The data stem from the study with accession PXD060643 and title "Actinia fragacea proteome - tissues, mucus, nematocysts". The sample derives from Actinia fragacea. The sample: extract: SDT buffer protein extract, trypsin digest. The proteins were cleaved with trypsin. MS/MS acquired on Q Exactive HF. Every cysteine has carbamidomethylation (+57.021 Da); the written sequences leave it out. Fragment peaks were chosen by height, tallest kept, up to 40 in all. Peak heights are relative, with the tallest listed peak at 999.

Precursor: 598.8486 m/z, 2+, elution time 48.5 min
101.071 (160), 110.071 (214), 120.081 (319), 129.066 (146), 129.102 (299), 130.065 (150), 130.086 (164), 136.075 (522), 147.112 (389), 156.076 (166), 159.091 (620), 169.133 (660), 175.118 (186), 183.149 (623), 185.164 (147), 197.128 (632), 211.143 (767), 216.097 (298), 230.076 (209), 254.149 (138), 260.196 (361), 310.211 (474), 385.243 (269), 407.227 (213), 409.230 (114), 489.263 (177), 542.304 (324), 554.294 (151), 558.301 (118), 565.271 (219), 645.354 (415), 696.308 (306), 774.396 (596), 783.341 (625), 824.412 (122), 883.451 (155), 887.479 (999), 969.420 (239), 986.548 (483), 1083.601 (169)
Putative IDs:
- LPVIEGVNDLK - near certain
Modified residues: none
Elemental formula: C54H93N13O17
Monoisotopic mass: 1195.6812 Da
Matched intensity: 56%
Bond coverage: 8 of 10
Source protein: Alpha-1,4 glucan phosphorylase (LOC116296092, A0A6P8HU41)
Precursor neutral mass: 1195.683 Da
Order taken from the database: G6-V7, N8-D9
Fragment annotation: y1-H2O+ 129.10, y1-NH3+ 130.09, y1+ 147.11, PV-CO internal 169.13, a2+ 183.15, PV internal 197.13, b2+ 211.14, y2+ 260.20, b3+ 310.21, y4+ 489.26, y10++ 542.30, y6+ 645.35, y7+ 774.40, y8+ 887.48, y9+ 986.55, y10+ 1083.60
Another precursor seems to contribute: DNWSMFNER, 2+, precursor 599.75. Ions: y1+ 175.12, b2+ 230.08, y4+ 565.27, y5+ 696.31, y6+ 783.34, y7+ 969.42